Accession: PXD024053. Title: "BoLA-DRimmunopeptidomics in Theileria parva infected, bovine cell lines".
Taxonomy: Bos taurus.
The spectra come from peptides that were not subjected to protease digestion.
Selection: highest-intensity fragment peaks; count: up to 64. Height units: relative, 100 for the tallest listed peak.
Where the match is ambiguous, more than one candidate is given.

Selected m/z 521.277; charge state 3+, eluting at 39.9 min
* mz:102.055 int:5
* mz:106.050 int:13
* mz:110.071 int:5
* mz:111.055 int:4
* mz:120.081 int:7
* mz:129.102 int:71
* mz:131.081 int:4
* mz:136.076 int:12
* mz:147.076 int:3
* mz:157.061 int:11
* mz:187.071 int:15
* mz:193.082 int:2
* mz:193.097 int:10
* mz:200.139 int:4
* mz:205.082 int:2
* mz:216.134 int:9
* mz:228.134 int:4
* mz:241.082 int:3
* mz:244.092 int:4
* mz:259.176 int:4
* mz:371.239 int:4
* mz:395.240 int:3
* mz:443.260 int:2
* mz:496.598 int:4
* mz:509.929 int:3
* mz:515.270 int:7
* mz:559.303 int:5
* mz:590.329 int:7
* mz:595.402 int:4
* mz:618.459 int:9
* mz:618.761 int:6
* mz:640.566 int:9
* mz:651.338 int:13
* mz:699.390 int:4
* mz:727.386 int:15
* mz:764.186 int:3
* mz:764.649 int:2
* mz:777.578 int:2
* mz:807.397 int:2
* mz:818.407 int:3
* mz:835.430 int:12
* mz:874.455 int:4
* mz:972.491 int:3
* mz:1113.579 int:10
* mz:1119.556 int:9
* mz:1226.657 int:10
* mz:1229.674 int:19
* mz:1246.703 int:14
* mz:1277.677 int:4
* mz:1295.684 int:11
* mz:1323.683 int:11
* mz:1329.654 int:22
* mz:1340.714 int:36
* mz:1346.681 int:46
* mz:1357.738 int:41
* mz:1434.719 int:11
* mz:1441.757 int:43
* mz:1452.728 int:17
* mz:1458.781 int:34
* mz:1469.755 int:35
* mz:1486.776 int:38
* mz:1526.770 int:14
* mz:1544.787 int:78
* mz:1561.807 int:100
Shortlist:
1) SKNIFHFKINQEG (99%)
Modifications: none
Molecular formula: C71H108N20O20
Share of listed intensity explained: 52%
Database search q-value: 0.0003
Source protein: Apolipoprotein B (APOB, E1BNR0)
Protein positions: 1720-1732
Protein's organism: Bos taurus
Explained peaks: 1561.807 [parent]; 1346.681 [y11]; 1357.738 [b11]; 1486.776 [b12]; 1340.714 [b11-NH3]; 1469.755 [b12-NH3]; 1458.781 [a12]; 1329.654 [y11-NH3]; 1229.674 [b10]; 187.071 [y2-H2O]; 727.386 [b6]; 835.430 [y7]; 216.134 [b2]; 1119.556 [y9]; 120.081 [immonium F]; 515.270 [parent-H2O(3+)]; 590.329 [b5]; 110.071 [immonium H]; 102.055 [immonium E]; 699.390 [a6]; 874.455 [b7]; 818.407 [y7-NH3]; 972.491 [y8]; 205.082 [y2]; 443.260 [b4]